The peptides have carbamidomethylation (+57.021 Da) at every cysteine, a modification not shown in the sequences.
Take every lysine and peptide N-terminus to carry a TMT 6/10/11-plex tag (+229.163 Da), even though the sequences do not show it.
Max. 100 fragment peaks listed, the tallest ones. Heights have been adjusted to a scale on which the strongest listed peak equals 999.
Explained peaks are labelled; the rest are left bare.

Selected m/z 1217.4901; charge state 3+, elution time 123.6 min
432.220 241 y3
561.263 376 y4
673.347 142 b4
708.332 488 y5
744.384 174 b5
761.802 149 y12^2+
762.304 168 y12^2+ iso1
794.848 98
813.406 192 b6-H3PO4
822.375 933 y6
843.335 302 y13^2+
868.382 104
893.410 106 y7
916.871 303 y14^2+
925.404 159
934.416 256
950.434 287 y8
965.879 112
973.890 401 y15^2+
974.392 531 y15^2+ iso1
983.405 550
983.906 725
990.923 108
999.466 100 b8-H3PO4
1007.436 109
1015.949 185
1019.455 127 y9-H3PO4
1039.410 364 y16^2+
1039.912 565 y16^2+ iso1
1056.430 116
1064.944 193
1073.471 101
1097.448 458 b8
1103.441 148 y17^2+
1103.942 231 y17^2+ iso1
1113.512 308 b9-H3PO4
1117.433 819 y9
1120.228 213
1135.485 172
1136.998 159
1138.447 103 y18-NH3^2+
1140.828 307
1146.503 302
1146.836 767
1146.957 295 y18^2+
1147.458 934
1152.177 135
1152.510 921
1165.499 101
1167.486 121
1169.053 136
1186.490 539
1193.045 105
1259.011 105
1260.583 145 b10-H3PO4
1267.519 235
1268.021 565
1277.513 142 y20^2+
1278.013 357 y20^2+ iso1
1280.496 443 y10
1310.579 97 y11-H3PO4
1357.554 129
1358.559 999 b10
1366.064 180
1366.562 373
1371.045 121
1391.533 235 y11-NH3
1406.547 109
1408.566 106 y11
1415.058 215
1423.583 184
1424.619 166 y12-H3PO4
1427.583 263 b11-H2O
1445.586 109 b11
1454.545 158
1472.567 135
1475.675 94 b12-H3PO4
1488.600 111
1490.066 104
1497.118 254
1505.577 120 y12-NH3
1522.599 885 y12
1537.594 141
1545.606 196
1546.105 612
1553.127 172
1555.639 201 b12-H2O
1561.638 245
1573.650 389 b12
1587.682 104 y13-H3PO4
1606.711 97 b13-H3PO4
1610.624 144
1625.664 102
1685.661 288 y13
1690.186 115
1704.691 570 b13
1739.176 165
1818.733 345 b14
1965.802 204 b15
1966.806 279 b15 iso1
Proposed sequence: SQNNAS[+79.9663]GENFSQMNFYNQYS[+79.9663]GANFEQER
Confidence: fairly confident
Also possible: none
Chemical formula: C145[13C]4H215N42[15N]O59P2S
Mass error: +1.1 ppm
Intensity explained: 54%
Bond coverage: 19 of 27
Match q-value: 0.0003
Protein's organism: Plasmodium falciparum
Precursor neutral mass: 3649.448 Da

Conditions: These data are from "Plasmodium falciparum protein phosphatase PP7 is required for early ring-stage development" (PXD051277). Species: Plasmodium falciparum 3D7. Recorded for this sample: strain: 3D7 DiCre PP7-HA:loxP; material: schizonts (saponin-lysed parasite pellet); medium: RPMI 1640 with Albumax II in human erythrocytes; extract: SMOAC phosphopeptide enrichment, basic reversed-phase fractionation; tmt channels: vehicle (DMSO) vs rapamycin-induced PP7 disruption, 5 each; fraction: fraction 4. Protease used: trypsin. The instrument was Orbitrap Eclipse, and the fragmentation method was CID.